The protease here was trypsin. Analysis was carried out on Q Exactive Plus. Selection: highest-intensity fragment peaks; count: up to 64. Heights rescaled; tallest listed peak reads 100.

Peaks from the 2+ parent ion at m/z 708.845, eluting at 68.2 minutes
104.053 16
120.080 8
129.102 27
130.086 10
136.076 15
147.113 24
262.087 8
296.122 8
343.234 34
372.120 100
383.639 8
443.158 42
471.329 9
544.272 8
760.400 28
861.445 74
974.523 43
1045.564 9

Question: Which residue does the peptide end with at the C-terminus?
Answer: Lysine, written K.

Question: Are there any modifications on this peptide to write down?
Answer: The answer is yes: cyclisation to pyroglutamate on the N-terminus and carbamidomethylation on C7.

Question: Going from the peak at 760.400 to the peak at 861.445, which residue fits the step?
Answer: With a residue mass of 101.048, threonine (T) matches the gap of 101.045.

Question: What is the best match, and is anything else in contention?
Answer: (-17.03)-QEMALTC(+57.02)EKPVK (confidence 99%)

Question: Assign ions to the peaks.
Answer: 104.053 [imm. M] | 129.102 [y(1)-H2O+] | 130.086 [y(1)-NH3+] | 147.113 [y(1)+] | 262.087 [TC(+57.02) internal] | 343.234 [y(3)+] | 372.120 [b(3)+] | 443.158 [b(4)+] | 471.329 [y(4)+] | 760.400 [y(6)+] | 861.445 [y(7)+] | 974.523 [y(8)+] | 1045.564 [y(9)+]

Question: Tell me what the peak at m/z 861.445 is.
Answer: m/z 861.445 = y(7)+; the last 7 residues (TCEKPVK), charge 1+.

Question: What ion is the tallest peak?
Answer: The peak at m/z 372.120 is the ion b(3)+, which here means the first 3 residues (QEM), charge 1+.